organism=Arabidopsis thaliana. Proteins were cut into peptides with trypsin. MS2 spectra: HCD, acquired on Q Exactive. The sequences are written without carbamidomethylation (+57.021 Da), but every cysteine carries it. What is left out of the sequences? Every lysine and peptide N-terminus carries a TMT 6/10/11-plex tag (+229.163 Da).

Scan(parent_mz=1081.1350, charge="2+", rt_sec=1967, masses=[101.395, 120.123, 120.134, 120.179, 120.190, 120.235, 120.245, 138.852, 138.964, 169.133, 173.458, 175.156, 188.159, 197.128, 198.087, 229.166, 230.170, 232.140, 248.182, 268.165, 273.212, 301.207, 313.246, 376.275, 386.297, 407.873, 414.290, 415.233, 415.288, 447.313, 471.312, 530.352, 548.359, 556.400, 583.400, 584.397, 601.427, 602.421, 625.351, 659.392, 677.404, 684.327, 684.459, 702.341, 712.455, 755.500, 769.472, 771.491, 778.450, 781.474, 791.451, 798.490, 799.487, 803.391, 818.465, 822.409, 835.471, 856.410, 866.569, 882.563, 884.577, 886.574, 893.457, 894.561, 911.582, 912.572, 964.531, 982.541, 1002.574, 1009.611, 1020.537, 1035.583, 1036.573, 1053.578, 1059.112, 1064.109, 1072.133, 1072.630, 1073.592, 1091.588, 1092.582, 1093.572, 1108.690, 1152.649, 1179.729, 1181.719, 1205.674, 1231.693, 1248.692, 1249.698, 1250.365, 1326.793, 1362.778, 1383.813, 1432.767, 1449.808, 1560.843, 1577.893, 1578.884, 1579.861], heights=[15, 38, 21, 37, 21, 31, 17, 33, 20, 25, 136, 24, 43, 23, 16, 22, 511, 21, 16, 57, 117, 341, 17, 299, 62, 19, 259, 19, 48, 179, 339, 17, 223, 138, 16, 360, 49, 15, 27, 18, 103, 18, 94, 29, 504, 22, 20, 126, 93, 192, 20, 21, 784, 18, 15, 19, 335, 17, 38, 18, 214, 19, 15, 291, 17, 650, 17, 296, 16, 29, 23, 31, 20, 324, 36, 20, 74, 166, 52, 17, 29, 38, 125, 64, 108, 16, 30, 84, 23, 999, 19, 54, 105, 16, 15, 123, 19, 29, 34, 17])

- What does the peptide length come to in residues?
  Its length is 17 residues.

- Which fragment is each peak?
  y1 +K: 376.275
y2 +A: 447.313
y3 +T: 548.359
y4 +E: 677.404
y5 +T: 778.450
y6 +G: 835.471
y7 +F: 982.541
y8 +A: 1053.578
y9 +V: 1152.649
y10 +P: 1249.698
y10²⁺: 625.351
y11 +L: 1362.778
y12 +S: 1449.808
b1 +A: 301.207
b2 +L: 414.290
b3 +G: 471.312
b4 +L: 584.397
b5 +Q: 712.455
b6 +S: 799.487
b7 +L: 912.572
b9 +PV: 1108.690
b10 +A: 1179.729
b11 +F: 1326.793
b12 +G: 1383.813
y3-H2O: 530.352
y4-H2O: 659.392
y7-H2O: 964.531
y10-H2O: 1231.693
y13-NH3: 1560.843
b6-H2O: 781.474
b7-H2O: 894.561
a1: 273.212
a2: 386.297
a4: 556.400
a5: 684.459
a6: 771.491
a7: 884.577
precursor-H2O²⁺: 1072.133
precursor-NH3²⁺: 1072.630
internal PV-CO: 169.133
internal PV: 197.128
internal PVA: 268.165
internal PVAF: 415.233
cleaved tag: 230.170

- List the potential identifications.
  ALGLQSLPVAFGTETAK
Probability correct: 0.99